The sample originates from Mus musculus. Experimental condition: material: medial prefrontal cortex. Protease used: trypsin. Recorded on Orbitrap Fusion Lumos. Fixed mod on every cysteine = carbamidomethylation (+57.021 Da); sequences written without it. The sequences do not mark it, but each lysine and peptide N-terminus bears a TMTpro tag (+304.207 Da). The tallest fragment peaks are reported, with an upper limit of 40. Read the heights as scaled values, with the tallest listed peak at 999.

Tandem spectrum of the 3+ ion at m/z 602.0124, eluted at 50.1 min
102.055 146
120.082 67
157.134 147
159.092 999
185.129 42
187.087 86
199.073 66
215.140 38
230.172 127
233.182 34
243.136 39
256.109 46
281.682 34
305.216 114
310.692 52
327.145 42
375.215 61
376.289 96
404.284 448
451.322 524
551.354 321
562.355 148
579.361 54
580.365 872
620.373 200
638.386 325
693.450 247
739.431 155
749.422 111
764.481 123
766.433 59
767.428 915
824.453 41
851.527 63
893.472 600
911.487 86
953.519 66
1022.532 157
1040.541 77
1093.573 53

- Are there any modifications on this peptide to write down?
  Modifications to report: none.

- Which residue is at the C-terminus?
  Lysine (K).

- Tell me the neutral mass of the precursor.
  It comes to 1803.015 Da, via (m/z − 1.00728) × 3.

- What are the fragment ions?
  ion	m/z
y1	451.322
y2	580.365
y3	693.450
y4	764.481
y5	851.527
b1	404.284
b2	551.354
b3	638.386
b4	767.428
b6	1040.541
y2-H2O	562.355
y2-H2O++	281.682
b3-H2O	620.373
b4-H2O	749.422
b6-H2O	1022.532
b7-H2O	1093.573
a1	376.289
a4	739.431
internal AI-CO	157.134
internal AI	185.129
internal IE-CO	215.140
internal IE	243.136
immonium E	102.055
immonium F	120.082
immonium W	159.092
tag ion	305.216

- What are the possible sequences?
  VFSEWSAIEK
Probability correct: 0.99

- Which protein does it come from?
  Sorting nexin-4 (Snx4, Q91YJ2), residues 261 to 270; the same sequence is also encoded elsewhere (other genes: 1).

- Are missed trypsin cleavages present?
  The peptide contains none.

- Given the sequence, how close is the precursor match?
  The m/z calculates to 602.0094, so the error is +5.0 ppm.

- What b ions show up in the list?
  b1, b2, b3, b4 and b6.